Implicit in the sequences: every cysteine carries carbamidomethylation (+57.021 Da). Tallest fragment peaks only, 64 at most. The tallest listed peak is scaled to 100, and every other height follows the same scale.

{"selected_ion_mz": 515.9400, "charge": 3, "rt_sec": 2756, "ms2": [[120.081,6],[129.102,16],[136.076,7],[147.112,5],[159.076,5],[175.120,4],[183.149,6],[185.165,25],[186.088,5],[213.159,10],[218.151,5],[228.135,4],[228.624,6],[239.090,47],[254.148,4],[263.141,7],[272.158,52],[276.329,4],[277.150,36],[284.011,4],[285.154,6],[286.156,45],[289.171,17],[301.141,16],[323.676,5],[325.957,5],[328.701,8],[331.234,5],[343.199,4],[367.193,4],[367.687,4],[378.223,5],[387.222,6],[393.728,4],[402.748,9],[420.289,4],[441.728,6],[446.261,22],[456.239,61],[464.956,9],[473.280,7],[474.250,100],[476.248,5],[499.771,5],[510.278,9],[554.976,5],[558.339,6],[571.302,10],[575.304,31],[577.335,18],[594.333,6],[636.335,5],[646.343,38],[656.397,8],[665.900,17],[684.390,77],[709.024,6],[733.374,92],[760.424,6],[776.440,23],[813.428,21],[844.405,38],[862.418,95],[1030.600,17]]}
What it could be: {"RMVSPIESAEDLAK": "90%"}
Mods: none | Molecular formula: C65H112N18O23S | Calculated monoisotopic mass: 1544.7868 Da | Explained intensity: 64% | Bond coverage: 11 of 13 | Measured neutral mass: 1544.798 Da
Assigned peaks:
147.112 y1
218.151 y2
331.234 y3
446.261 y4
575.304 y5
646.343 y6
323.676 y6^2
733.374 y7
367.193 y7^2
862.418 y8
387.222 b3
474.250 b4
571.302 b5
286.156 b5^2
684.390 b6
813.428 b7
129.102 y1-18
844.405 y8-18
456.239 b4-18
228.624 b4-18^2
277.150 b5-18^2
441.728 b8-18^2
656.397 a6
159.076 int(SA)

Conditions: Origin (species): Homo sapiens. The spectra were recorded with HCD fragmentation.